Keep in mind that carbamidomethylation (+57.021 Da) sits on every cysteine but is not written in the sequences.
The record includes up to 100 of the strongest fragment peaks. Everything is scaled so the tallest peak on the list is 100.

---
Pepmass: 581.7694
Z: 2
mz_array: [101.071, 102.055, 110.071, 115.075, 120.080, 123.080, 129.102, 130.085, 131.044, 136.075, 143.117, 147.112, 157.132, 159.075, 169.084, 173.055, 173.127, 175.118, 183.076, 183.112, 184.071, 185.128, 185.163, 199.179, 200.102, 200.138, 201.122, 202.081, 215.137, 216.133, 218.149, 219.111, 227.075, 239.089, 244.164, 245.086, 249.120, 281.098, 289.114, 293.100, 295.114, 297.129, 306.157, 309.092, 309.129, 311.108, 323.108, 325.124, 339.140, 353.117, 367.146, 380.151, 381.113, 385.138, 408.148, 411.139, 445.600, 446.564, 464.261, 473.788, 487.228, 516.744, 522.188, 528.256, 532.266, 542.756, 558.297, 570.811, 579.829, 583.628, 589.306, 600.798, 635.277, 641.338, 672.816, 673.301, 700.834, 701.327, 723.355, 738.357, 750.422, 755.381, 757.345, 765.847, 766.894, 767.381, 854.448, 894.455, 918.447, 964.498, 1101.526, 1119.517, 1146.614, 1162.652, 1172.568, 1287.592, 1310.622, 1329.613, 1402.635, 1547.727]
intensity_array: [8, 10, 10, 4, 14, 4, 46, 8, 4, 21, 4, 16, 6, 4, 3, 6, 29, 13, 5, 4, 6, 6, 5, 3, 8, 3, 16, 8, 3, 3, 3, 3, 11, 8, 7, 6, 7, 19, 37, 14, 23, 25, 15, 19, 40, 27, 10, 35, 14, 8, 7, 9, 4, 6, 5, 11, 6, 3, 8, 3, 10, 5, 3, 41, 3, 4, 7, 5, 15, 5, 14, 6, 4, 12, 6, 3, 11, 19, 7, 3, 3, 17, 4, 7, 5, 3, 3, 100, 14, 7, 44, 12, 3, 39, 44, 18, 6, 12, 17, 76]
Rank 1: (+43.01)-SNYNLPM(+15.99)HK
P(correct): 40%
Could also be: anything else (60%)
Peak assignments:
129.102: y(1)-H2O
528.256: y(4)
136.075: imm. Y
755.381: y(6)
147.112: y(1)
918.447: y(7)
641.338: y(5)
227.075: b(2)-H2O
110.071: imm. H
380.151: a(3)
464.261: y(4)-CH4SO
130.085: y(1)-NH3
245.086: b(2)
408.148: b(3)
516.744: y(8)++
131.044: b(1)
635.277: b(5)
522.188: b(4)
738.357: y(6)-NH3
854.448: y(7)-CH4SO

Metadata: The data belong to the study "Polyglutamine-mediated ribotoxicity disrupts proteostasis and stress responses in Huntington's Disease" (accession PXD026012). The study covers Homo sapiens and Mus musculus. Sample details: method: HCD, Orbitrap MS/MS peak list (MaxQuant). Proteolysis: trypsin. Multiply charged fragments may be listed at their singly charged m/z, since the data were charge-deconvoluted.